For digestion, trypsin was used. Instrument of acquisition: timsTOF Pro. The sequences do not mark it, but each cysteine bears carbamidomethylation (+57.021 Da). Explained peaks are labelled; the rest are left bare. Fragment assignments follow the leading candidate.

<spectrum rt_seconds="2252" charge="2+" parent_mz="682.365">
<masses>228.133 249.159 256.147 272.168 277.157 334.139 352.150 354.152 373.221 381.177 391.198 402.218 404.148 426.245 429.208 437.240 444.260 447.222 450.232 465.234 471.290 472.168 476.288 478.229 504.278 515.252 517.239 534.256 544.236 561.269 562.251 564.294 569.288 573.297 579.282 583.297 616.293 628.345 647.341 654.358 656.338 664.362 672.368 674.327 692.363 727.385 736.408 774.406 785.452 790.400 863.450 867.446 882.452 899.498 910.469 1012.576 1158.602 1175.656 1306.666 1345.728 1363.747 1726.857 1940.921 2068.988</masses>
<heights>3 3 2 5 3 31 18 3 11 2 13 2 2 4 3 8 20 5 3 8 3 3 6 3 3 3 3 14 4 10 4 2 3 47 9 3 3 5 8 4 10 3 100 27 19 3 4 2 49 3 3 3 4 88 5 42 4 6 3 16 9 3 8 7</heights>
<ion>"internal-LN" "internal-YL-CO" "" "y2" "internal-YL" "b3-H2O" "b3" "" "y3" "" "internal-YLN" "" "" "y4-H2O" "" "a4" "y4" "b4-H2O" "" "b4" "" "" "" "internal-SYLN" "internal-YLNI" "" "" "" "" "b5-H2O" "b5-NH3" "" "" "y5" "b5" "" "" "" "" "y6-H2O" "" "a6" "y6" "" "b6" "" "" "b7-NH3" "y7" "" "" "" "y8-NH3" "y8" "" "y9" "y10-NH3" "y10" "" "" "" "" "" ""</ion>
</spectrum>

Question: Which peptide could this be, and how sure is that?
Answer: TSYLNIVEATPR - firm, 99%

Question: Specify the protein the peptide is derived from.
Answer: Mannose-1-phosphate guanylyltransferase (BKM63_03110, A0A1J7BX42), residues 73 to 84.

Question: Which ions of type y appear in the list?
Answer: y2, y3, y4, y5, y6, y7, y8, y9 and y10.

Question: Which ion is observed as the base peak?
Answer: The ion y6 gives the peak at m/z 672.368; it corresponds to the last 6 residues (VEATPR), charge 1+.

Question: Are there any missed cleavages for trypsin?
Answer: Zero missed sites.